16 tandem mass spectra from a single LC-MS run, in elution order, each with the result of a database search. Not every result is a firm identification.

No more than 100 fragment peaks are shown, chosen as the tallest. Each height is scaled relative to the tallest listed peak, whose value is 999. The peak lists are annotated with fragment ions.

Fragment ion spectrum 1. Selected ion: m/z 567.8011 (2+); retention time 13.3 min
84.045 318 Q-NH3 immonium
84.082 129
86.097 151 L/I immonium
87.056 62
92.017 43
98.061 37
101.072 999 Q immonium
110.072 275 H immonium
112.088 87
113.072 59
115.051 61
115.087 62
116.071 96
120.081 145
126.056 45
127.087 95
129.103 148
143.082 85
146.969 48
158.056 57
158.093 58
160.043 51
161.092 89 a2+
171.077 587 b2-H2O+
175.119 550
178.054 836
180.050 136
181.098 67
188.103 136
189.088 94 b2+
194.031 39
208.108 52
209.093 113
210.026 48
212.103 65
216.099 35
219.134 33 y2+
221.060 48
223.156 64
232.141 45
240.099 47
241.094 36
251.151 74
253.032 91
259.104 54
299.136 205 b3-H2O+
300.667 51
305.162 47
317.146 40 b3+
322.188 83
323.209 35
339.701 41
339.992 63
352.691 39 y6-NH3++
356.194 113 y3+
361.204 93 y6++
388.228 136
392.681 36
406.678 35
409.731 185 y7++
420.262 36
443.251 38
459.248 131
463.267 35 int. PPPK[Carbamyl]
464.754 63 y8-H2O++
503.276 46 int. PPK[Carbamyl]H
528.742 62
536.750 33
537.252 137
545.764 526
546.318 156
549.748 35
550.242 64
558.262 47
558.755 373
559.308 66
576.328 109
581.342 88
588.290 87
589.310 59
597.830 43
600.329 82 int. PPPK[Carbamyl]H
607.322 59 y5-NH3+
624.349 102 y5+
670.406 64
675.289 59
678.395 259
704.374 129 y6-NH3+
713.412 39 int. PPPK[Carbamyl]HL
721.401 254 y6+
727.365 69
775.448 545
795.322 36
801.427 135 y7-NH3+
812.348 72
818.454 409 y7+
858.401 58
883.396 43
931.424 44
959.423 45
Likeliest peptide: STQPPPK[Carbamyl]HLS, 90%
Molecular formula: C49H79N15O16

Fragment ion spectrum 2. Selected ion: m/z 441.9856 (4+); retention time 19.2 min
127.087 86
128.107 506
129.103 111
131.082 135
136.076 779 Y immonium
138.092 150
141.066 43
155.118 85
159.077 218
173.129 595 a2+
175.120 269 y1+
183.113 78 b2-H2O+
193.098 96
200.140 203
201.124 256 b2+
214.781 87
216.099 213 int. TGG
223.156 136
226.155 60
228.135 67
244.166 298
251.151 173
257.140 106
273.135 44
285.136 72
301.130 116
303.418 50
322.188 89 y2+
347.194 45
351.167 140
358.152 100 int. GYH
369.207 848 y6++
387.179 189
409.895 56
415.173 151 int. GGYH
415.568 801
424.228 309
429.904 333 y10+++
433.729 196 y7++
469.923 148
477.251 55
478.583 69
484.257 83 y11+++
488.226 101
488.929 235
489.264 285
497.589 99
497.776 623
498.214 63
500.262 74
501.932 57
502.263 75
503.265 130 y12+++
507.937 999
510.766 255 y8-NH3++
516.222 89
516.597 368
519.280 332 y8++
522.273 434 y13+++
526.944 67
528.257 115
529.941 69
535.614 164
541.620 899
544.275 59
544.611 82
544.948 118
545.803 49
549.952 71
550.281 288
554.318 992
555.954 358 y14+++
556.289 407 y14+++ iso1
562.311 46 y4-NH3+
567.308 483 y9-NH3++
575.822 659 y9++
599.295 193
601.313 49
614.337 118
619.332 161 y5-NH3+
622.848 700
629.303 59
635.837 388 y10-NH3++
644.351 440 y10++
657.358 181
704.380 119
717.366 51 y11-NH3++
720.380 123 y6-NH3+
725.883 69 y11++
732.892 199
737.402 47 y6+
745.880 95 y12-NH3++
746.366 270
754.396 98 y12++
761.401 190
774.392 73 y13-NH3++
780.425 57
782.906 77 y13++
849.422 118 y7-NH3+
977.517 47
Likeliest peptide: VTGGYHLK[Carbamyl]ETGTRFR, 80%

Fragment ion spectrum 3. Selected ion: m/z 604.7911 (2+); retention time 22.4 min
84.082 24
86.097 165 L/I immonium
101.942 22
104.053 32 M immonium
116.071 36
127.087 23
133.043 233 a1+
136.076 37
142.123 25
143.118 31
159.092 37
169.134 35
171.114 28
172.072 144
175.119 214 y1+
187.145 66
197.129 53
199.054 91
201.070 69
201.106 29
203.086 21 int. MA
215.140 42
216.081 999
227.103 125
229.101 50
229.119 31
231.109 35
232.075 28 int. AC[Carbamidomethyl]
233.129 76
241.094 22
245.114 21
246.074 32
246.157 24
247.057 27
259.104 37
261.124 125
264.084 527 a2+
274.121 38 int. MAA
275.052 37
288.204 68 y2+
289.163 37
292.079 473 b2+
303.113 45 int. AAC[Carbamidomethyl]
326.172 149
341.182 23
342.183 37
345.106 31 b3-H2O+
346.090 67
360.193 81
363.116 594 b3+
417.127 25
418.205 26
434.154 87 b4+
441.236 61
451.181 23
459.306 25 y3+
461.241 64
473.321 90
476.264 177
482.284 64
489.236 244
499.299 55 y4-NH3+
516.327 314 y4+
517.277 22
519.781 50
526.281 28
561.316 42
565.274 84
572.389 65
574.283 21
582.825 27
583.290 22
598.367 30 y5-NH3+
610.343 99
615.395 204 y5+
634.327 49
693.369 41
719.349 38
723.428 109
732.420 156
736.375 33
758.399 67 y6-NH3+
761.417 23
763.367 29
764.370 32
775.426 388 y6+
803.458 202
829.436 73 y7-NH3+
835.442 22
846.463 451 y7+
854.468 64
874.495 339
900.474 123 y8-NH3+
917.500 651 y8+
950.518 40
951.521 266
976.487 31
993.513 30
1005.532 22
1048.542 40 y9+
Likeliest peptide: C[Carbamidomethyl]MAAC[Carbamidomethyl]VGK[Carbamyl]IR, 90%
Molecular formula: C47H85N17O14S3

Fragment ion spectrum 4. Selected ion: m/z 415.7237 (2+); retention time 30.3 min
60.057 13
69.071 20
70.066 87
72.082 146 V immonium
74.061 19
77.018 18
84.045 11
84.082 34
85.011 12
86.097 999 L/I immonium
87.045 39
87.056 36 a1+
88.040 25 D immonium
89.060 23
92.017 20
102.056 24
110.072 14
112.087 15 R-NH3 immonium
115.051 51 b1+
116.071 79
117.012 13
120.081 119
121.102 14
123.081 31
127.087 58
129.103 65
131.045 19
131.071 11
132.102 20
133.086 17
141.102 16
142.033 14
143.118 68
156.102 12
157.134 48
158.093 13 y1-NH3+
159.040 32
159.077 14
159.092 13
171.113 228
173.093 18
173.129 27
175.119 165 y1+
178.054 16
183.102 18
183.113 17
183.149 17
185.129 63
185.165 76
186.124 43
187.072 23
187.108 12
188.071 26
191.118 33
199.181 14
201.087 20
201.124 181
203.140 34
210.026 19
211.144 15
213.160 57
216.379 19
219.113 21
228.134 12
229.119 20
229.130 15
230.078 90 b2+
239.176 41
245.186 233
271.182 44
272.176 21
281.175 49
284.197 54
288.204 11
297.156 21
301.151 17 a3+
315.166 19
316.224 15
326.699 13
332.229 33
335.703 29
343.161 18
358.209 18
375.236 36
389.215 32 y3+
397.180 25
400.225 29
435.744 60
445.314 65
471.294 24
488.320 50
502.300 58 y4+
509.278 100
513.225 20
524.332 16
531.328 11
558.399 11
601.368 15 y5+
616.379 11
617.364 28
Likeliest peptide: [Carbamyl]-ADVIVDR, 25%; alternatively [Carbamyl]-ADVLVDR, 25%

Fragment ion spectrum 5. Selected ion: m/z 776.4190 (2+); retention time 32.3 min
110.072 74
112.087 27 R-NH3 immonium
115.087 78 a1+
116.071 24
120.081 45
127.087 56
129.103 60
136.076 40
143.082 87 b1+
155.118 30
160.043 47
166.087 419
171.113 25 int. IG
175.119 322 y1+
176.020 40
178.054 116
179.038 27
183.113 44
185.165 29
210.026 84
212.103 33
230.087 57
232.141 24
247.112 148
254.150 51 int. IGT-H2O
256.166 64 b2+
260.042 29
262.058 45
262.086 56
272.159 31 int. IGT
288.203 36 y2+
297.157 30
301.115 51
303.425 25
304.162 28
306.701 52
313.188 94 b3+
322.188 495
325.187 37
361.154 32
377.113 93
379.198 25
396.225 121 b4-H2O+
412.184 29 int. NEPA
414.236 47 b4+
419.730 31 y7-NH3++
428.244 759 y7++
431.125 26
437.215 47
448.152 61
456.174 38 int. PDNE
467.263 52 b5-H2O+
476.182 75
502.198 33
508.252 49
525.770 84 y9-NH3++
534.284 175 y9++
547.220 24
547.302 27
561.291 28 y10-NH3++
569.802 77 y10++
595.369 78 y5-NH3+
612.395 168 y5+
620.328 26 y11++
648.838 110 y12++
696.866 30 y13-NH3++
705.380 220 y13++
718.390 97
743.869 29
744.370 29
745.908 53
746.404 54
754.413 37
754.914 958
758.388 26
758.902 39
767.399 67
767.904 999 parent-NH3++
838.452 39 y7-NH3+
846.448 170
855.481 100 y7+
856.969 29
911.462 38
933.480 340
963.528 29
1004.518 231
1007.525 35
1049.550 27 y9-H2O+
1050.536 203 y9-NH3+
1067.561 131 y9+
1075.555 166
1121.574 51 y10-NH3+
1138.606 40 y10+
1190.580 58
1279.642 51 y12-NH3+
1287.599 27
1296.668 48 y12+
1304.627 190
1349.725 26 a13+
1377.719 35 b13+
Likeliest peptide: [Carbamyl]-VIGTAPDNEPARLR, 90%
Molecular formula: C65H110N22O22

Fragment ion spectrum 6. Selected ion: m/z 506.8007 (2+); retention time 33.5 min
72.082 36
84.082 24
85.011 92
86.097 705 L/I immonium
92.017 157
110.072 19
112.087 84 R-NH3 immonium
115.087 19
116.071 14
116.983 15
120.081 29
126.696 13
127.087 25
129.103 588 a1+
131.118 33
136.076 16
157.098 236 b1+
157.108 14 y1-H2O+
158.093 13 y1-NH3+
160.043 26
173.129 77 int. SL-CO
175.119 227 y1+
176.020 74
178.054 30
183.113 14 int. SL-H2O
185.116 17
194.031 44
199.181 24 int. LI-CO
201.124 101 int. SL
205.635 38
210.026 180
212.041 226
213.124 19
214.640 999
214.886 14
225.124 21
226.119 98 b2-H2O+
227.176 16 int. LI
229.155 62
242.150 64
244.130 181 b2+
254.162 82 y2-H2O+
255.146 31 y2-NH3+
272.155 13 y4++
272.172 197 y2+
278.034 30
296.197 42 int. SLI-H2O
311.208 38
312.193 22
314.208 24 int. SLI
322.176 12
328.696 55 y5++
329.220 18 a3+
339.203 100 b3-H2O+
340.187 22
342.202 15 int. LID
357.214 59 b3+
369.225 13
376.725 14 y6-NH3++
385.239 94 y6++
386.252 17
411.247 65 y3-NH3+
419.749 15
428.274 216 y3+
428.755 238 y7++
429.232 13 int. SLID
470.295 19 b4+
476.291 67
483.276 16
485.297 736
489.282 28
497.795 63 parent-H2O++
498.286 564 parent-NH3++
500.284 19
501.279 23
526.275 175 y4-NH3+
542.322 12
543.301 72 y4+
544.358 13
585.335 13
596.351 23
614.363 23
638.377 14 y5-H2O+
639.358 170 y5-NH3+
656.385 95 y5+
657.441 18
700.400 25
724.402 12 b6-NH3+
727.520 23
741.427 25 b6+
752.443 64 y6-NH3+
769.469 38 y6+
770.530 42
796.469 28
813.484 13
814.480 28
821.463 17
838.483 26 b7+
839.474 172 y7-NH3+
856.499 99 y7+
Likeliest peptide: [Carbamyl]-ISLIDRPR, 85%
Molecular formula: C43H77N15O13

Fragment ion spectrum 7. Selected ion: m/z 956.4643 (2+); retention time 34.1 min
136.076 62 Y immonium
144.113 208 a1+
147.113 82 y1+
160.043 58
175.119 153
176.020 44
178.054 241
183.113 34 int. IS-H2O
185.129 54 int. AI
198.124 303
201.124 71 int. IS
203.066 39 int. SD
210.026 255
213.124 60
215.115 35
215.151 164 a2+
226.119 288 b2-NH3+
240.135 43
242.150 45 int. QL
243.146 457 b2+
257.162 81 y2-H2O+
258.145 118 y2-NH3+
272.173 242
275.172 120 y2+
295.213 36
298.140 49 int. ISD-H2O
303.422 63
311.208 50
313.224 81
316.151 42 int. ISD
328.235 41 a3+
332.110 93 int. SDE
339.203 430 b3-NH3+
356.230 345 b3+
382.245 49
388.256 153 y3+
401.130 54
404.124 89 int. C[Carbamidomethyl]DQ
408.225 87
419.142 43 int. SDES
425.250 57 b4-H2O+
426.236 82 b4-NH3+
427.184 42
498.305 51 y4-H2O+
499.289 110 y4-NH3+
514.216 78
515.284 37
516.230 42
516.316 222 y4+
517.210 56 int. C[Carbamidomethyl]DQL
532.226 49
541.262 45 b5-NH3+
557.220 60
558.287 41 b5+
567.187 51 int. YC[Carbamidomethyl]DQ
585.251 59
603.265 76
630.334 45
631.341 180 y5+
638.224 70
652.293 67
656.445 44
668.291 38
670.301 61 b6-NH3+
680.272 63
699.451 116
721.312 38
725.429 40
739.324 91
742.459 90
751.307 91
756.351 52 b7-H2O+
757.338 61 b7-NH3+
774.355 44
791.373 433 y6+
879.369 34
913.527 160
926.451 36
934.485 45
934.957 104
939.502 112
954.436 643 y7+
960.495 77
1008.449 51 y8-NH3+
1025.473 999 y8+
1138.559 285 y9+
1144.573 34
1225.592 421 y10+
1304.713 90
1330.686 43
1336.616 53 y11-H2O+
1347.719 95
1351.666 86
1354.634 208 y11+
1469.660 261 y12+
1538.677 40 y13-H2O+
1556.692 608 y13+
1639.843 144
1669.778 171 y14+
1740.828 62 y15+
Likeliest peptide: K[Carbamyl]AISDESIAYC[Carbamidomethyl]DQLQK, 85%
Molecular formula: C80H130N22O30S

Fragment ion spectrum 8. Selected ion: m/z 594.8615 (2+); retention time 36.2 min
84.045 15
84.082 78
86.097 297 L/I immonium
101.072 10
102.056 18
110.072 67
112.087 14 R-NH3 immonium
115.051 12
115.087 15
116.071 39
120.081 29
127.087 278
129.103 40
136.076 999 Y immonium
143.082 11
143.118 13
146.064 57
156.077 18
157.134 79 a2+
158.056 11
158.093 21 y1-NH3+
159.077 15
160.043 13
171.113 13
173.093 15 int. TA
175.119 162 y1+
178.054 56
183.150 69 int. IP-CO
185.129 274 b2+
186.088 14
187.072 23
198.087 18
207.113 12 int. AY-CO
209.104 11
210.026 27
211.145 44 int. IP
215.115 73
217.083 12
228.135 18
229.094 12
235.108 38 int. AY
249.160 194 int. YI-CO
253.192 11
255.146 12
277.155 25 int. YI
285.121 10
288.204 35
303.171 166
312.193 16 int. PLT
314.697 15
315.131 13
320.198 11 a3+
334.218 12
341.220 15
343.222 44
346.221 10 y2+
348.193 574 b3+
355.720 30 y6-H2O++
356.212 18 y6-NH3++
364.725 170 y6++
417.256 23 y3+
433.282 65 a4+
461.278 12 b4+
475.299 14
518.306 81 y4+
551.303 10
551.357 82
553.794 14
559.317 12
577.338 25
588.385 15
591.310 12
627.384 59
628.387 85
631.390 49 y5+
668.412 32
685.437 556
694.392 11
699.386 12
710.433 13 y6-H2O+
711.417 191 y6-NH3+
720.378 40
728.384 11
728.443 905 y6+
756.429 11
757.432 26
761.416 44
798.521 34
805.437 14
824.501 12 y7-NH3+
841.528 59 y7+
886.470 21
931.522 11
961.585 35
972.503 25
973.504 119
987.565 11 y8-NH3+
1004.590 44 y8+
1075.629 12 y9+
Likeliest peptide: LAYIPLTAK[Carbamyl]R, 90%
Molecular formula: C55H93N15O14

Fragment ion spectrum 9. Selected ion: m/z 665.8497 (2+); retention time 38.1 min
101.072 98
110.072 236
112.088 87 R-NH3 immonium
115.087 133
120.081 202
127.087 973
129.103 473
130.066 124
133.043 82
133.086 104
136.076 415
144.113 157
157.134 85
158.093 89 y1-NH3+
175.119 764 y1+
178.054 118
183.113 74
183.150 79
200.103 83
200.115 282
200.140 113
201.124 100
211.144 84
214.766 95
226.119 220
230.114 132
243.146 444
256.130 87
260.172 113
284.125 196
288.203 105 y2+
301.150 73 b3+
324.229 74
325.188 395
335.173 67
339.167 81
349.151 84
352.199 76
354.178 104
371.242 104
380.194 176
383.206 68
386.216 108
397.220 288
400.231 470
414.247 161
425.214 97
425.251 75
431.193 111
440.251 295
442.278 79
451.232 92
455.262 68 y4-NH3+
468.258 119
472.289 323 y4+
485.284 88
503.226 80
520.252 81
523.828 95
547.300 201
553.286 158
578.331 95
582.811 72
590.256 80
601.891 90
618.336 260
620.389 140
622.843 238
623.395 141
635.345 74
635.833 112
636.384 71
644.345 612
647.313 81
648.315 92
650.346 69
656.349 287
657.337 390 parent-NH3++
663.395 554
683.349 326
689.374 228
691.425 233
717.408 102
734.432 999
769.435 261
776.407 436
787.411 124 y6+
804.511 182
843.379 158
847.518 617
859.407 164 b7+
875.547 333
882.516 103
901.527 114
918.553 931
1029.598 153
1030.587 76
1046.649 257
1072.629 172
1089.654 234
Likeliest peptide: [Carbamyl]-SGLSRWEPSLR, 25%

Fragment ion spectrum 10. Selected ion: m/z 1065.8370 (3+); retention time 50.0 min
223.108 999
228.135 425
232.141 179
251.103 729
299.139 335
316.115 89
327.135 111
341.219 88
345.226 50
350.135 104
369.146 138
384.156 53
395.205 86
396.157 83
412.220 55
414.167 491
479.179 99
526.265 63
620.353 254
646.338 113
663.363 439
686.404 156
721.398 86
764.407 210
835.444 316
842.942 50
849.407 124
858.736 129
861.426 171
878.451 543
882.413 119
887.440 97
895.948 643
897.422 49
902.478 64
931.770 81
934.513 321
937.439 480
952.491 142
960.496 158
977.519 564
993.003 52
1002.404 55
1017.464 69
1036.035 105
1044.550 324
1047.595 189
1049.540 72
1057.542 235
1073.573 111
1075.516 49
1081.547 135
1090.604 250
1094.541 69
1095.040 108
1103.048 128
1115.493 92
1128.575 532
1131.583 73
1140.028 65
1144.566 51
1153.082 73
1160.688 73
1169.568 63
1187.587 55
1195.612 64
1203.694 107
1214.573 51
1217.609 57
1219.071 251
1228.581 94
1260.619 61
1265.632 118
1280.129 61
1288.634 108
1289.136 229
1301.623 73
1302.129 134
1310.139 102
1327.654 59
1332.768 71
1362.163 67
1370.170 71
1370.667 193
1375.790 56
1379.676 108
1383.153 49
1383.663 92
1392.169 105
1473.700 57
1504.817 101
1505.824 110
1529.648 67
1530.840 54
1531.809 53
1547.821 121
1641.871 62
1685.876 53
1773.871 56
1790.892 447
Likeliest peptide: unassigned

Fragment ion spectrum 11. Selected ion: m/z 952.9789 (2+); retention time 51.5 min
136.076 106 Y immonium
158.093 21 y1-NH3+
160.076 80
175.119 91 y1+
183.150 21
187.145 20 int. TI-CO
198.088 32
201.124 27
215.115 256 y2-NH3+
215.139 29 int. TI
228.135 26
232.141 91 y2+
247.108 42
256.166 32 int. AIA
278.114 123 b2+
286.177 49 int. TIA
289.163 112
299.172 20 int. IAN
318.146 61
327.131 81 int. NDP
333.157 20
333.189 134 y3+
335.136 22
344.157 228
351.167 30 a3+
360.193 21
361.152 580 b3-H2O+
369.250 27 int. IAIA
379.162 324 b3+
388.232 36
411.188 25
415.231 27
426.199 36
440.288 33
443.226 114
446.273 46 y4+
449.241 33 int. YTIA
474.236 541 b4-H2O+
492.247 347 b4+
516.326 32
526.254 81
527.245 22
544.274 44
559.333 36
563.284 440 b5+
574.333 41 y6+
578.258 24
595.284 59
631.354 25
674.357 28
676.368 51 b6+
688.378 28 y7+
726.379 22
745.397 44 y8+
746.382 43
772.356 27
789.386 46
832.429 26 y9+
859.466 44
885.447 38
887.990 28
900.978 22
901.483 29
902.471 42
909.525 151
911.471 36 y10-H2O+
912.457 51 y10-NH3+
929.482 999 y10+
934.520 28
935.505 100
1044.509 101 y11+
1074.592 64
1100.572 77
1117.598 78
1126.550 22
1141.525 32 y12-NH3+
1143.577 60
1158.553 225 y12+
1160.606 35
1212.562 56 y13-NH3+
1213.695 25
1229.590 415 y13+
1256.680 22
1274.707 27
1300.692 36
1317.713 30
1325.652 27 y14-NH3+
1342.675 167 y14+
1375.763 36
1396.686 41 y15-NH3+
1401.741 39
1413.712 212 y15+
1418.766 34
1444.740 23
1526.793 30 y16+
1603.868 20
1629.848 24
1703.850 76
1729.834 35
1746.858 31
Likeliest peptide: [Carbamyl]-AYTIAIANDPSGNGAITGR, 90%
Molecular formula: C80H129N25O29

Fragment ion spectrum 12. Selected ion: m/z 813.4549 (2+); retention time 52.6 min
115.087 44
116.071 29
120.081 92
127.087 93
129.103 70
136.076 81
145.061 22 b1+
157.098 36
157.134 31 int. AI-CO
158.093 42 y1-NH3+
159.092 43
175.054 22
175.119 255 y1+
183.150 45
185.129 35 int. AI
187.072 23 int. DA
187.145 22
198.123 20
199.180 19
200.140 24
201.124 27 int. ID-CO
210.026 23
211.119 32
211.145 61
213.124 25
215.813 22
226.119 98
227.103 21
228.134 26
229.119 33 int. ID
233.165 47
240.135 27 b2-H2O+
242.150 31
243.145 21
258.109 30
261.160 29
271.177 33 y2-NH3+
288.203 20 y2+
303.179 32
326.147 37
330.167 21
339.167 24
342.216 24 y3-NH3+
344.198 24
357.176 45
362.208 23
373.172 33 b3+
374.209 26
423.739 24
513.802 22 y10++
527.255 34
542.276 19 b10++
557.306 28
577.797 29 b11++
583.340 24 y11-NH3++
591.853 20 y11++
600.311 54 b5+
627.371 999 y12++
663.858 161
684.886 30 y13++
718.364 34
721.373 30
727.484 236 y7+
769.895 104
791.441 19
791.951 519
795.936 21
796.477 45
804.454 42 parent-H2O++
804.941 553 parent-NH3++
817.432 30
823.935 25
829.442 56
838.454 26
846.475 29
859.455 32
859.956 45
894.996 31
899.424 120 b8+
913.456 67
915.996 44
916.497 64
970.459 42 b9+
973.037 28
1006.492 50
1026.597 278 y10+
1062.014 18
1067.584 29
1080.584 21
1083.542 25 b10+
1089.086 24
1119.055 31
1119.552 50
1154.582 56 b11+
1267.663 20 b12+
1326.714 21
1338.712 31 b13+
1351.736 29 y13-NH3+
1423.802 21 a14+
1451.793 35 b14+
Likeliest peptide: [Carbamyl]-TIDARPSDAIALALR, 70%

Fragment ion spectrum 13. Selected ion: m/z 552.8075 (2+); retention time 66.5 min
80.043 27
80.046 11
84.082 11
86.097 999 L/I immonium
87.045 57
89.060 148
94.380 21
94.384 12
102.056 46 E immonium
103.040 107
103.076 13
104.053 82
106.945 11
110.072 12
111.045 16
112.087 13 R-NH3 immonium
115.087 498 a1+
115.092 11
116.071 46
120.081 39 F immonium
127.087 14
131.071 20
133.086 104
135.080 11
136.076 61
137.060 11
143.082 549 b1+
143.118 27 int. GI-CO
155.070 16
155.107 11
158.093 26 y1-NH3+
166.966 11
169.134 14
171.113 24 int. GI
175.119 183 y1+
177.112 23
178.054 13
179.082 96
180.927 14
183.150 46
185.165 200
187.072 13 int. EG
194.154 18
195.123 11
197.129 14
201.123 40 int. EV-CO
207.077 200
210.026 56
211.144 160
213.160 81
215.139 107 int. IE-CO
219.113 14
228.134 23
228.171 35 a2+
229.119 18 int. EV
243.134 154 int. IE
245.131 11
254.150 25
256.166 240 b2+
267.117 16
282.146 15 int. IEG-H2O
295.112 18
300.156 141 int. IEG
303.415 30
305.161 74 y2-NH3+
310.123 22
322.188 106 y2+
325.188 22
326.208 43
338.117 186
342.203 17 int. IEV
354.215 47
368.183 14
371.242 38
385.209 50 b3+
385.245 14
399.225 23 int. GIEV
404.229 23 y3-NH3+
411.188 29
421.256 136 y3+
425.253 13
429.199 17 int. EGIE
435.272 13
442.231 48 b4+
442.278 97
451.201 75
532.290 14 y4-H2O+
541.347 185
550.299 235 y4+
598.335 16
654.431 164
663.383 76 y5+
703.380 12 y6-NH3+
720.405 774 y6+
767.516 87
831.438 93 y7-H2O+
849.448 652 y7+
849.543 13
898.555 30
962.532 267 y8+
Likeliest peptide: [Carbamyl]-VIEGIEVFR, 90%
Molecular formula: C50H81N13O15

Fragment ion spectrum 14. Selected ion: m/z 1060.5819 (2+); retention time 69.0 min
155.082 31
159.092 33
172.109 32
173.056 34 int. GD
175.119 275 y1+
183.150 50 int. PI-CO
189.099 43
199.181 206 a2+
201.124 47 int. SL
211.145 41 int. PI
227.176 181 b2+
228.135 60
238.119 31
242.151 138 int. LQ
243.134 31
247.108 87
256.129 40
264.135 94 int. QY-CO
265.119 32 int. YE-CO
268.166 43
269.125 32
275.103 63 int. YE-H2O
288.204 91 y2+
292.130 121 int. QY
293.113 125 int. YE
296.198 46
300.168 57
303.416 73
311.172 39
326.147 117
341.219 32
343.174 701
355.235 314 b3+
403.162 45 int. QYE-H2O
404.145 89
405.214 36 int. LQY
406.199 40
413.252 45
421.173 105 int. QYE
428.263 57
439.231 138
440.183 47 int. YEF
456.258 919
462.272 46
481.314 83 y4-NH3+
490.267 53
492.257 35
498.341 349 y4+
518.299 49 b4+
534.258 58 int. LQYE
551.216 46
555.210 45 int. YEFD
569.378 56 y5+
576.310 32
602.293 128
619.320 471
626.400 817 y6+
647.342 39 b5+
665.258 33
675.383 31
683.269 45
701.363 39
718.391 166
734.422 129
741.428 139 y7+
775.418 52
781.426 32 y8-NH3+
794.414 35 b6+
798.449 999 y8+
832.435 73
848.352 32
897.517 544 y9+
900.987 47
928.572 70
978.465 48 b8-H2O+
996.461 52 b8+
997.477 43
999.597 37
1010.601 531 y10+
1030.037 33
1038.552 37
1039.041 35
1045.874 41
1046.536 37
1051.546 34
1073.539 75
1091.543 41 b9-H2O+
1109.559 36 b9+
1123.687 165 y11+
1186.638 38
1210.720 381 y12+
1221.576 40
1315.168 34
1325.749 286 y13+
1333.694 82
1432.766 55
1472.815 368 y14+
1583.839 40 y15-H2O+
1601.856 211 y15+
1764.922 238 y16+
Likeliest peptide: LLQYEFDSLLVGDGAPILR isolated at M+1, 99%
Molecular formula: C98H155N23O29

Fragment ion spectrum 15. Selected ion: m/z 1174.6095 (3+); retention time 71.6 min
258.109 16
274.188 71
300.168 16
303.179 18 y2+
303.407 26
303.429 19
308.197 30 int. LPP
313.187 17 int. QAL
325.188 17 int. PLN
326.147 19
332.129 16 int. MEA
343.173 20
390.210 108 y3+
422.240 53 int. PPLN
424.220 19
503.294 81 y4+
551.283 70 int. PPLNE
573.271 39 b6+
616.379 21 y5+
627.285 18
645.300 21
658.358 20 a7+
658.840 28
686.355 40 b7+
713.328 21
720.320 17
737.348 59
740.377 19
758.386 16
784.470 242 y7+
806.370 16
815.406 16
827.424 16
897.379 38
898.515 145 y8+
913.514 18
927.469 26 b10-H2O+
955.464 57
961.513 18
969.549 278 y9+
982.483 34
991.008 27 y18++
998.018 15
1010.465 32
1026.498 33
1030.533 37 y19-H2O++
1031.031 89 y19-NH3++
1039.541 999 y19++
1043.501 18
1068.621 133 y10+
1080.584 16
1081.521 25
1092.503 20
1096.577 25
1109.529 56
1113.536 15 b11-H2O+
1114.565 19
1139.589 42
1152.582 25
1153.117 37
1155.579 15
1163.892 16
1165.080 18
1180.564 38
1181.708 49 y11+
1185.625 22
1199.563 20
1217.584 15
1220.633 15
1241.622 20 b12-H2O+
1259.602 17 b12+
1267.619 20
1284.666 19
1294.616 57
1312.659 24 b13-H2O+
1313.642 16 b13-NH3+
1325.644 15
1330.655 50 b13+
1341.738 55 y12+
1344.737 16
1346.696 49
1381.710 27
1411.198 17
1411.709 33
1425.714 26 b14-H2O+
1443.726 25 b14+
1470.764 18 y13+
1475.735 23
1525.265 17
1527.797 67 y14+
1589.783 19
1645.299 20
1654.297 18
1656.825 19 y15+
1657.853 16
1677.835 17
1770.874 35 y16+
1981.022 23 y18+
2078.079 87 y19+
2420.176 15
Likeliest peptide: LMEAAGISATWQALPPLNEGEC[Carbamidomethyl]LVANPALLSQR isolated at M+1, 99%
Molecular formula: C154H250N42O48S2

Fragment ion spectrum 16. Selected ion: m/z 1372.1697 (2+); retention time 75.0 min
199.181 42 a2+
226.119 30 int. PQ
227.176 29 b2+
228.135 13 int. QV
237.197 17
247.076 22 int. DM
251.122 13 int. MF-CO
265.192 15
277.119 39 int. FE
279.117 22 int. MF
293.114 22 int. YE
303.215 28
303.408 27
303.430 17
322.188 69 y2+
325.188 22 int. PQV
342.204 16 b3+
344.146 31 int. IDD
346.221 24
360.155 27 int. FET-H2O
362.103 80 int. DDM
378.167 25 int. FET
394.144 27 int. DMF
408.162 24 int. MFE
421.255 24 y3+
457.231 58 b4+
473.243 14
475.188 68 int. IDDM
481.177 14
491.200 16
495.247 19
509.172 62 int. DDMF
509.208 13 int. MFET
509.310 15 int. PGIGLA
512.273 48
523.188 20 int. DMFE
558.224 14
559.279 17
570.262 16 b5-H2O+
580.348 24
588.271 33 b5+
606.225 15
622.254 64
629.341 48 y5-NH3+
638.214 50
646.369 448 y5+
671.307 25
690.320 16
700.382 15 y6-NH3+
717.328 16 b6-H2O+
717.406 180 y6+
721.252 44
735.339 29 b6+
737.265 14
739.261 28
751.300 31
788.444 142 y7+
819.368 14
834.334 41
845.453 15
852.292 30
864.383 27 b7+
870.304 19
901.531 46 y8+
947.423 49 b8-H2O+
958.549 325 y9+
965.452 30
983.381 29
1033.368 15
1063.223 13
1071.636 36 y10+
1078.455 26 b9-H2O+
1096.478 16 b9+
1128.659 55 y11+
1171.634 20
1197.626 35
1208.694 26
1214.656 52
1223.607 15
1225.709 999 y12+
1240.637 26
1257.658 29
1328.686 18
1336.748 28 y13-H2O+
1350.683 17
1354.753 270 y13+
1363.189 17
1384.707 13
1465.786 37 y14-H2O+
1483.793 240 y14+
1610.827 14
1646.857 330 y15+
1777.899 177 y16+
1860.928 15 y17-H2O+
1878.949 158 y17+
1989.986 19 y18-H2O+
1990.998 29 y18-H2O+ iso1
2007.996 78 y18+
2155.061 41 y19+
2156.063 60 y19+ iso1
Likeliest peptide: LIDDMFETMYEEPGIGLAAPQVFR isolated at M+1, 99%
Molecular formula: C124H188N28O38S2

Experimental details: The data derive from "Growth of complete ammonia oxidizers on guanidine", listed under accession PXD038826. Sample from Candidatus Nitrospira inopinata. Cells lysed in urea/thiourea, reduced with DTT, alkylated with iodoacetamide, trypsin digested, desalted on C18 ZipTips; nanoLC-MS on Q Exactive HF, Orbitrap MS 350-1550 m/z at 120,000 resolution. Digestion of the proteins employed trypsin. These are HCD spectra acquired on Q Exactive HF.